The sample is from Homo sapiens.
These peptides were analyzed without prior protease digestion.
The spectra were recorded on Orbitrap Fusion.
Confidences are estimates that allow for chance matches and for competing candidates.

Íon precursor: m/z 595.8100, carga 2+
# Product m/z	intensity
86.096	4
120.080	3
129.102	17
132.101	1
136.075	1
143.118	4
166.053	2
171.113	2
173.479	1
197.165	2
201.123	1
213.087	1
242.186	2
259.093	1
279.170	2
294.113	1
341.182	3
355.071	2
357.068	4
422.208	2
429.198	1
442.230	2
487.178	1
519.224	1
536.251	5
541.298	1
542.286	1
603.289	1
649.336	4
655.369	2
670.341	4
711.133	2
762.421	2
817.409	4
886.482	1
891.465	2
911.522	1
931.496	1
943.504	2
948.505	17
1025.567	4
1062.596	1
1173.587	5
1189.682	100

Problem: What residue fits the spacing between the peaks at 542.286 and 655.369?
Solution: Taking the difference yields 113.083, in agreement with leucine or isoleucine (L/I), residue mass 113.084.

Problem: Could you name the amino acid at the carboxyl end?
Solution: Methionine, M.

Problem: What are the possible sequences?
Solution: GLEELINKQM[Oxidation], secure, 99%

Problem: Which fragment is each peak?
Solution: 86.096 = immonium L/I; 143.118 = a2; 166.053 = y1; 171.113 = b2; 294.113 = y2; 422.208 = y3; 429.198 = b4; 519.224 = y4-NH3; 536.251 = y4; 542.286 = b5; 649.336 = y5; 655.369 = b6; 762.421 = y6; 891.465 = y7; 1025.567 = b9